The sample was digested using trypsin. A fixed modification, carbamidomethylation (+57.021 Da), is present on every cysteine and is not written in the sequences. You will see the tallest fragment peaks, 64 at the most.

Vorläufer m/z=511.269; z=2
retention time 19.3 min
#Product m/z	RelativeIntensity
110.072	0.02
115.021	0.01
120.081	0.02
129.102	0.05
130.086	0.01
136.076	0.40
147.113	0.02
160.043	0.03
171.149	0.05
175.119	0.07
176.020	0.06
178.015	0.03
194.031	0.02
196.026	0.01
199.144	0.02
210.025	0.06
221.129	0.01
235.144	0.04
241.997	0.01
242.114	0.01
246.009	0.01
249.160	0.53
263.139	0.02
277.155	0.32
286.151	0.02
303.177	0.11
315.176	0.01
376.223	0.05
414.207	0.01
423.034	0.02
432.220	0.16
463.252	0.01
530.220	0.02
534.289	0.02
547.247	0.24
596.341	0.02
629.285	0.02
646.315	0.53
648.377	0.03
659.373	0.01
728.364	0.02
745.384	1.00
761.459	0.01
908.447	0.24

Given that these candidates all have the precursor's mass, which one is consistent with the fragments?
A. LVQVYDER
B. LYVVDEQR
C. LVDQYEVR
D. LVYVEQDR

Final answer: B, LYVVDEQR. b and y ions with a match: 2 for A, 9 for B, 2 for C and 5 for D.

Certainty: 99%
Peak labels: 136.08: imm. Y, 171.15: int. VV-CO, 175.12: y1, 199.14: int. VV, 235.14: int. YV-CO, 249.16: a2, 263.14: int. YV, 277.16: b2, 286.15: y2-NH3, 303.18: y2, 376.22: b3, 414.21: y3-H2O, 432.22: y3, 530.22: y4-NH3, 547.25: y4, 629.29: y5-NH3, 646.32: y5, 728.36: y6-NH3, 745.38: y6, 908.45: y7